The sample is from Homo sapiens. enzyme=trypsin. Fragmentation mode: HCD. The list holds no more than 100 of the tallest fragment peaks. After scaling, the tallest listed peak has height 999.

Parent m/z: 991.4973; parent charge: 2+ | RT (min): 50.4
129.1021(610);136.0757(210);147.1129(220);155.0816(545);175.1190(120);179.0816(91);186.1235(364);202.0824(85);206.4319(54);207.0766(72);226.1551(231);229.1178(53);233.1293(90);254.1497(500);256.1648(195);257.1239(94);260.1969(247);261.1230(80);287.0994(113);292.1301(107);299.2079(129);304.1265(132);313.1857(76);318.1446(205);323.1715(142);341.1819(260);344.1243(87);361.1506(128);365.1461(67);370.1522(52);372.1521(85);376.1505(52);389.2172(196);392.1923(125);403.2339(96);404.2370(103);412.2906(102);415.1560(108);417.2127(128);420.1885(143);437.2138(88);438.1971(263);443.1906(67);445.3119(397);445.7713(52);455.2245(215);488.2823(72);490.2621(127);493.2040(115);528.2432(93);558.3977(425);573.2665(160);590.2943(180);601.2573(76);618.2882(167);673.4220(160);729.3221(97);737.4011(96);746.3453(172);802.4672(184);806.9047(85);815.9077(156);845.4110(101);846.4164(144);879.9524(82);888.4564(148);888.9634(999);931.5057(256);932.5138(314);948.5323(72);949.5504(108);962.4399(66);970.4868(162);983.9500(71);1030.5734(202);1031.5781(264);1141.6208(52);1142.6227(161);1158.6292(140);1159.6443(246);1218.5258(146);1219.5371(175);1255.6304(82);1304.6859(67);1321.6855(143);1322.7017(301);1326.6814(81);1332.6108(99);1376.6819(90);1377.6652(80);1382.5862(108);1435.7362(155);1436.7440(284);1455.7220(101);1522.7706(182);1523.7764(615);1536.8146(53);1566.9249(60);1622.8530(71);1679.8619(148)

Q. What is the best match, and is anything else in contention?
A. (+43.01)-YPGVSNYQVEEDIGKLK
Probability: 0.99

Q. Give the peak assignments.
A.
- y1-H2O, 129.1021
- imm. Y, 136.0757
- y1, 147.1129
- a1, 179.0816
- b1, 207.0766
- int. PGV, 254.1497
- y2, 260.1969
- int. IGK, 299.2079
- b2, 304.1265
- int. PGVS, 341.1819
- b3, 361.1506
- int. SNY, 365.1461
- int. IGKL, 412.2906
- y4, 445.3119
- int. PGVSN, 455.2245
- int. SNYQ, 493.2040
- y5, 558.3977
- int. PGVSNY, 618.2882
- y6, 673.4220
- y7, 802.4672
- y16-NH3 2+, 879.9524
- y16 2+, 888.4564
- y8, 931.5057
- y9, 1030.5734
- y10-NH3, 1141.6208
- y10, 1158.6292
- y11-NH3, 1304.6859
- y11, 1321.6855
- y12, 1435.7362
- y13, 1522.7706

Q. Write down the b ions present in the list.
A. b1, b2 and b3.

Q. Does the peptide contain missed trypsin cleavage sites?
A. 1, after K15.

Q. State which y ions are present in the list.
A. y1, y2, y4, y5, y6, y7, y8, y9, y10, y11, y12, y13 and y16.

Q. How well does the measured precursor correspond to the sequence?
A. The m/z calculates to 991.4969, so the error is +0.4 ppm.